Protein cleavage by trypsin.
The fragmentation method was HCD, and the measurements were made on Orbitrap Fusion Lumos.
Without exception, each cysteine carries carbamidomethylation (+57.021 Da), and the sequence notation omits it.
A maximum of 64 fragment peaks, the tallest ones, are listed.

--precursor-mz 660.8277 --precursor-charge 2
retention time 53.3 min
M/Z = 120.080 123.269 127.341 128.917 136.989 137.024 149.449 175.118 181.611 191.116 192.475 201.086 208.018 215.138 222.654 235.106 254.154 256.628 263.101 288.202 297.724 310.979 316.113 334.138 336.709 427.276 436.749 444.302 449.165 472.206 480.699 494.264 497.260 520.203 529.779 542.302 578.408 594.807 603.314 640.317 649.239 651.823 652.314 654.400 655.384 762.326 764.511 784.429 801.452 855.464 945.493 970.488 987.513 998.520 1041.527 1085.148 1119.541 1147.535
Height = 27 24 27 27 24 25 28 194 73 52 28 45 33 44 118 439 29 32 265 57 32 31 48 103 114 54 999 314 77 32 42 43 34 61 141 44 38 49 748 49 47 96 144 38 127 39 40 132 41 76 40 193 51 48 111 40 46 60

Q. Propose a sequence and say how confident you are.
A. DFADAELDRIR
Estimated confidence: 99%
Close rivals: none in contention

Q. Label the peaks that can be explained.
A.
y7++: 436.749
y10++: 603.314
a2+: 235.106
y3+: 444.302
b2+: 263.101
y1+: 175.118
y8-NH3+: 970.488
prec-NH3++: 652.314
y9++: 529.779
y6-NH3+: 784.429
y5-NH3+: 655.384
y5++: 336.709
y9-NH3+: 1041.527
b3+: 334.138
prec-H2O++: 651.823
b4+: 449.165
y7-NH3+: 855.464
b5+: 520.203
y2+: 288.202
y3-NH3+: 427.276
y8+: 987.513
internal DAE: 316.113
b6+: 649.239
internal AE: 201.086
y4-NH3+: 542.302
y8++: 494.264
y6+: 801.452
b7+: 762.326
y5-H2O+: 654.400
F immonium: 120.080

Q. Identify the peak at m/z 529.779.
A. The signal at m/z 529.779 is annotated y9++: the last 9 residues (ADAELDRIR), charge 2+.

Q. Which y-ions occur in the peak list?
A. y1, y2, y3, y5, y6, y7, y8, y9 and y10.

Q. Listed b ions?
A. b2, b3, b4, b5, b6 and b7.

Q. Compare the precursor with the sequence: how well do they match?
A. The computed m/z is 660.8308; the error is therefore -4.6 ppm.